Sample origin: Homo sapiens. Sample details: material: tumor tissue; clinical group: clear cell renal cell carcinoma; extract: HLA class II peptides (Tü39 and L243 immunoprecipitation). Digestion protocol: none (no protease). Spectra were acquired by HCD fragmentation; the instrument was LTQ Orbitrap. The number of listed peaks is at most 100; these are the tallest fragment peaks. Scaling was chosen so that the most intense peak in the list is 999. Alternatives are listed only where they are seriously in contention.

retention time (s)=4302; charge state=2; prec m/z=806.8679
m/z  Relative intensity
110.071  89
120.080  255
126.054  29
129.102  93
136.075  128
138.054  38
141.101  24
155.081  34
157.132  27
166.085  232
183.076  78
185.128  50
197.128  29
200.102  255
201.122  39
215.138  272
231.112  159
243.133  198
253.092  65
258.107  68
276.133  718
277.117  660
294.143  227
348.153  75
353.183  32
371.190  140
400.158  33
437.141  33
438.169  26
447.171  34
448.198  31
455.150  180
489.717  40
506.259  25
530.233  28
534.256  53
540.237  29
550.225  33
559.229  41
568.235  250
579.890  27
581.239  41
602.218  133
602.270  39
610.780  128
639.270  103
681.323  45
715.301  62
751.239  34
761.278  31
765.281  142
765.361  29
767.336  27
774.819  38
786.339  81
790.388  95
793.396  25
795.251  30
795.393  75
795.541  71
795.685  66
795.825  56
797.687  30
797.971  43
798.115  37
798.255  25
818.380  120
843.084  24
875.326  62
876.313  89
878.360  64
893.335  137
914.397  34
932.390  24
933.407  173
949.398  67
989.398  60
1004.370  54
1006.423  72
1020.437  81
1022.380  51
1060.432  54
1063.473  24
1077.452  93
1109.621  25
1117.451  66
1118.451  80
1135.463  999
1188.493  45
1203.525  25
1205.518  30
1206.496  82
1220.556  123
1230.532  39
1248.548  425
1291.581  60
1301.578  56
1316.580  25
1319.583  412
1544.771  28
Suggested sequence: LEQYFHDSDLAQF
Confidence in the match: 0.99
Modified residues: none | Theoretical neutral mass: 1611.7205 Da | Matched intensity: 68% | Backbone bonds with an ion: 11 of 12 | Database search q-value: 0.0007 | Source protein: Tripeptidyl-peptidase 1 (TPP1, O14773) | Observed mass: 1611.721 Da
Interpreted peaks:
imm H	110.071
imm F	120.080
imm Y	136.075
int. LA-CO	157.132
y(1)	166.085
int. LA	185.128
int. AQ	200.102
a(2)	215.138
b(2)	243.133
int. HD	253.092
int. EQ	258.107
y(2)-H2O	276.133
y(2)-NH3	277.117
y(2)	294.143
y(3)-NH3	348.153
b(3)-H2O	353.183
b(3)	371.190
int. FHD	400.158
int. YFH	448.198
int. HDSD	455.150
a(4)	506.259
b(4)	534.256
y(9)^2	540.237
b(9)-H2O^2	559.229
b(9)^2	568.235
b(5)	681.323
a(6)	790.388
b(6)	818.380
y(8)-H2O	914.397
b(7)	933.407
b(8)	1020.437
b(9)-H2O	1117.451
b(9)-H2O iso1	1118.451
b(9)	1135.463
a(10)	1220.556
b(10)-H2O	1230.532
b(10)	1248.548
a(11)	1291.581
b(11)-H2O	1301.578
b(11)	1319.583